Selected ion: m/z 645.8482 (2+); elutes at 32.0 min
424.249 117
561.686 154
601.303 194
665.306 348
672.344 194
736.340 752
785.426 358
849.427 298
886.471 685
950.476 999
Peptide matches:
* LGAVTIATNM(+15.99)AGR, fairly high
Elemental formula: C53H95N17O18S
Theoretical neutral mass: 1289.6762 Da
Stretches of unproven order: L1-V4, T8-R13
Ion assignments:
  950.476 y9
  736.340 y7
  886.471 y9-CH4SO
  785.426 y8-CH4SO
  665.306 y6
  849.427 y8
  601.303 y6-CH4SO
  672.344 y7-CH4SO
  424.249 b5-H2O

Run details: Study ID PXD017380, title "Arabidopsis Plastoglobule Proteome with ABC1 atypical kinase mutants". The analysed material came from Arabidopsis thaliana. Sample details: strain: Col-0; time: 2.5 weeks growth; medium: soil, 16 hour photoperiod. The protease here was trypsin. Note that the instrument was Q Exactive.